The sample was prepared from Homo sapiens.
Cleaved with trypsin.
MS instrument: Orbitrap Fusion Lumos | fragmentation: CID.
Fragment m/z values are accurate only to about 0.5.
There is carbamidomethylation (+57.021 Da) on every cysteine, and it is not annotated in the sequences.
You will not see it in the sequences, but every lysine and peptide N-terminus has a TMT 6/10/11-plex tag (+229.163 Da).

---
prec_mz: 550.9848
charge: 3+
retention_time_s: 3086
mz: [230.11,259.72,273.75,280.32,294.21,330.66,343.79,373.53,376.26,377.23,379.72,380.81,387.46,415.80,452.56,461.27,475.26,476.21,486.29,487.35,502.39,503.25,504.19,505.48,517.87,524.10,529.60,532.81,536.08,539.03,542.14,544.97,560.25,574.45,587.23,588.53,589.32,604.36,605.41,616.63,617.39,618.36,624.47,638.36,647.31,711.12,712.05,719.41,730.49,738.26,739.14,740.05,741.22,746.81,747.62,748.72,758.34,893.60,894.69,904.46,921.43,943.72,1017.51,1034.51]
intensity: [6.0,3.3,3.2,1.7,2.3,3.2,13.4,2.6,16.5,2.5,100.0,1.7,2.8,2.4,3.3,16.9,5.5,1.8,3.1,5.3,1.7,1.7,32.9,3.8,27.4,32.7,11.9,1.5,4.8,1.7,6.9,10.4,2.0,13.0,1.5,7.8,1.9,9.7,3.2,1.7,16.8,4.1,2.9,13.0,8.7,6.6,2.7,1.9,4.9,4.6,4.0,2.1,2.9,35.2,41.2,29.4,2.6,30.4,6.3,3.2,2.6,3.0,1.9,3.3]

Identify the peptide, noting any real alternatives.
RCPDYIIQK (confident, 99%)

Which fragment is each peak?
b2++ 273.75
y1 376.26
y1 iso1 377.23
b4++ 379.72
b5++ 461.27
y2-H2O 486.29
y2-NH3 487.35
y2 504.19
b6++ 517.87
b7++ 574.45
y3 617.39
y3 iso1 618.36
b8++ 638.36
y4 730.49
b4 758.34
y5 893.60
y5 iso1 894.69
b5 921.43
b6 1034.51

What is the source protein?
Receptor-type tyrosine-protein phosphatase C (PTPRC, P08575), residues 788 to 796.

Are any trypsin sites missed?
1, located after R1.